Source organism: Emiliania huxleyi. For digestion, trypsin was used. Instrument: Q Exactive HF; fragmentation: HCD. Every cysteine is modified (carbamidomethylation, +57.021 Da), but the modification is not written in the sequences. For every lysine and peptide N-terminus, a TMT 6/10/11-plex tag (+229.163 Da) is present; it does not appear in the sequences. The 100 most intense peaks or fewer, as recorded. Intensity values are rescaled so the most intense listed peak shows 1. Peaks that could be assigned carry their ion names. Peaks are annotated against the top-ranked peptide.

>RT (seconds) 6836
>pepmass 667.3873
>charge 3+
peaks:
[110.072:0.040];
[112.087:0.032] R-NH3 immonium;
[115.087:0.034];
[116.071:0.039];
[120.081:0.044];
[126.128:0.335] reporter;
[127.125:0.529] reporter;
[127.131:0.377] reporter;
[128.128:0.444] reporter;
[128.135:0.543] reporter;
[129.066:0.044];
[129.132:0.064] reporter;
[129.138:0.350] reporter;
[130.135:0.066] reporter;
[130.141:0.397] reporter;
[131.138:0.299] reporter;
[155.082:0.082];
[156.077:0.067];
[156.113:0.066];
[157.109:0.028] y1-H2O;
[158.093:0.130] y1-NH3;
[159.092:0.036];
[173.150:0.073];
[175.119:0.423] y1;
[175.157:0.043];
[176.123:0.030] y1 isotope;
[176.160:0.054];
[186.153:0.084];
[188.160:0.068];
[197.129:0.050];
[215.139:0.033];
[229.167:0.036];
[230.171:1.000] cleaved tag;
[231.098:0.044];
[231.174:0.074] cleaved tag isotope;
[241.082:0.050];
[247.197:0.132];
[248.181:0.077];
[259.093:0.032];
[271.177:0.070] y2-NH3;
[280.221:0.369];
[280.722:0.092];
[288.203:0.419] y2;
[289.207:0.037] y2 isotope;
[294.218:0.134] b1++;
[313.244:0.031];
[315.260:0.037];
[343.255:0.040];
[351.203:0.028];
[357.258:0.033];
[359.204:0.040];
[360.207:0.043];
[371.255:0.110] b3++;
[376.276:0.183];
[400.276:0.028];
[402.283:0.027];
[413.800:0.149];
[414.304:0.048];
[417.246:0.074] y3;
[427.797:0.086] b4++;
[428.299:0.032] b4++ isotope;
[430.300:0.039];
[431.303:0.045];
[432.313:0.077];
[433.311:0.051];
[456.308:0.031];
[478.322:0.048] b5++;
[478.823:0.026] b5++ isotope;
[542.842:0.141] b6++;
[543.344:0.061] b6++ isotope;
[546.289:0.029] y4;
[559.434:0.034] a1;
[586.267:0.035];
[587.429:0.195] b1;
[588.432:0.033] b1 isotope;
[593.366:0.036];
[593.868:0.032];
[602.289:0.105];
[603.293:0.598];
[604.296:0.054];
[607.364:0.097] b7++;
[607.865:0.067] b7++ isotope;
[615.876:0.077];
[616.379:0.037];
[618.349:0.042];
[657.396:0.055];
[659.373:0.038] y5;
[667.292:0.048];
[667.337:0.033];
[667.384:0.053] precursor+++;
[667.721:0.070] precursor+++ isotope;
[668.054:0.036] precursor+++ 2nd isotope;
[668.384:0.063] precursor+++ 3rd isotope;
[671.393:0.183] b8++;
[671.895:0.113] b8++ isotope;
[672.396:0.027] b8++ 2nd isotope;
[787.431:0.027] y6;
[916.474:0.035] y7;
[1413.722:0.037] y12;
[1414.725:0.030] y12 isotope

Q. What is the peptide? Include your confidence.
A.
#1 KPGLTEEQIEEIR: secure, 99%

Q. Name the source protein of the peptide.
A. EF-hand domain-containing protein (EMIHUDRAFT_241934, R1CE35), residues 11 to 23.

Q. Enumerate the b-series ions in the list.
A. b1, b3, b4, b5, b6, b7 and b8.

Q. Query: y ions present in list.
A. y1, y2, y3, y4, y5, y6, y7 and y12.

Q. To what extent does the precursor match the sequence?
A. By calculation the m/z is 667.3858, which means an error of +2.3 ppm.